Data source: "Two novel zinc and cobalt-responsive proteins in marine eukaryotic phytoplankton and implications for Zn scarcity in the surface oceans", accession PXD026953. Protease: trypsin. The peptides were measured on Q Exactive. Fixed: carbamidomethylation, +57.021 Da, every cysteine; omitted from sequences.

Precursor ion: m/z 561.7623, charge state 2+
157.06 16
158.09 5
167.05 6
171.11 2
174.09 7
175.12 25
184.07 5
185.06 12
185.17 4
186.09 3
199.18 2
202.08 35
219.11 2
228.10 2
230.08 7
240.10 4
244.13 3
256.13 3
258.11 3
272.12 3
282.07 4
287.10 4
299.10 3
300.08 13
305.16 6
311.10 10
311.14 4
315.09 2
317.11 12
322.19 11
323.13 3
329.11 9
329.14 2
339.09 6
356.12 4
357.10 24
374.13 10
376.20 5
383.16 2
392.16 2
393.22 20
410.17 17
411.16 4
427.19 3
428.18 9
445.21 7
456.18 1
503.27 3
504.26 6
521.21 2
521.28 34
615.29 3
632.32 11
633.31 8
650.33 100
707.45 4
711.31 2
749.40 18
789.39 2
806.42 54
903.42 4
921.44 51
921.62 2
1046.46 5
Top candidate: SNDGVEQAFR (prob. 0.99)
Calculated monoisotopic mass: 1121.5102 Da
Bonds covered: 8 of 9
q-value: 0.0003
Precursor neutral mass: 1121.510 Da
Identified fragments:
y(1) +R 175.12
y(2) +F 322.19
y(3) +A 393.22
y(4) +Q 521.28
y(5) +E 650.33
y(6) +V 749.40
y(7) +G 806.42
y(8) +D 921.44
b(2) +SN 202.08
b(3) +D 317.11
b(4) +G 374.13
y(1)-NH3 158.09
y(2)-NH3 305.16
y(3)-NH3 376.20
y(4)-H2O 503.27
y(4)-NH3 504.26
y(5)-H2O 632.32
y(7)-NH3 789.39
b(2)-H2O 184.07
b(2)-NH3 185.06
b(3)-H2O 299.10
b(3)-NH3 300.08
b(4)-H2O 356.12
b(4)-NH3 357.10
b(5)-NH3 456.18
a(2) 174.09
internal AF 219.11
internal ND 230.08
internal EQ-H2O 240.10
internal EQ 258.11
internal DGV 272.12
internal NDG 287.10
internal EQA-H2O 311.14
internal EQA 329.14